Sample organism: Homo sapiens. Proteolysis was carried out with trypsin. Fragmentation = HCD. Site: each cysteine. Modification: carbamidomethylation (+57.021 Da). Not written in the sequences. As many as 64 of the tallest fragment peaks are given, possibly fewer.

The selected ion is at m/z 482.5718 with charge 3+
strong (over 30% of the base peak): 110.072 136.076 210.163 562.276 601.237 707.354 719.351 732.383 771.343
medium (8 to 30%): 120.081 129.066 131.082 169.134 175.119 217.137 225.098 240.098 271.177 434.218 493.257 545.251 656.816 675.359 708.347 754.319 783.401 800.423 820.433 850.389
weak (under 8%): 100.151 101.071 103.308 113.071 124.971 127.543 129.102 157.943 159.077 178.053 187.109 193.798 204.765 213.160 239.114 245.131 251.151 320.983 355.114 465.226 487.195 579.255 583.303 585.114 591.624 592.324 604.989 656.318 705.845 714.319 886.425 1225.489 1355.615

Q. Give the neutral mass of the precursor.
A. That works out to 1444.694 Da: (m/z − 1.00728) × 3.

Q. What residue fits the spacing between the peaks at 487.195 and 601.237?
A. The spacing of 114.042 matches asparagine (N), whose residue mass is 114.043.

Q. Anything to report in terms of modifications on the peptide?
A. Yes. To report: deamidation on N4.

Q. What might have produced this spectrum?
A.
1) HSFN[+0.9840]NLGIQCVR, 90%
2) HSFNN[+0.9840]LGIQCVR, 10%

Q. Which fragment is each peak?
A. Imm-Q = 101.071, Imm-H = 110.072, Imm-F = 120.081, y1 = 175.119, b2 = 225.098, y3 = 434.218, b4 = 487.195, y4-17 = 545.251, y4 = 562.276, b5 = 601.237, y5 = 675.359, b6 = 714.319, y6 = 732.383, b7-17 = 754.319, b7 = 771.343